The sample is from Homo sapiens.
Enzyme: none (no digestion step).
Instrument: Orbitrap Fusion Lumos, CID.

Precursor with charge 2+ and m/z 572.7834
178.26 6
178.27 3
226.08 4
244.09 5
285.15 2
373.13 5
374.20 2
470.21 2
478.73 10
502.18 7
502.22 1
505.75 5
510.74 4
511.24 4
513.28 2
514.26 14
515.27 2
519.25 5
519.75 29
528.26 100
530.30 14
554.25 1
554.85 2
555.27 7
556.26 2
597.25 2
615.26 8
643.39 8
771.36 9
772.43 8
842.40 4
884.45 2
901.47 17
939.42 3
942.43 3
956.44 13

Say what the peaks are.
y4 at 374.20, y5 at 530.30, y6 at 643.39, y7 at 772.43, y8 at 901.47, b2 at 244.09, b3 at 373.13, b4 at 502.18, b5 at 615.26, b6 at 771.36, b7 at 842.40, b8 at 956.44, b8^2 at 478.73, b9^2 at 528.26, y3-H2O at 285.15, y5-NH3 at 513.28, y8-NH3 at 884.45, b2-H2O at 226.08, b5-H2O at 597.25, b8-NH3 at 939.42, b8-NH3^2 at 470.21, b9-H2O^2 at 519.25, b9-NH3^2 at 519.75

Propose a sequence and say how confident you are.
NEEEIRANVA
Reliability: 99%

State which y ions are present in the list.
y4, y5, y6, y7 and y8.

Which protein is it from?
Syntenin-1 (SDCBP, O00560), residues 62 to 71.

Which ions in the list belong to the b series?
b2, b3, b4, b5, b6, b7, b8 and b9.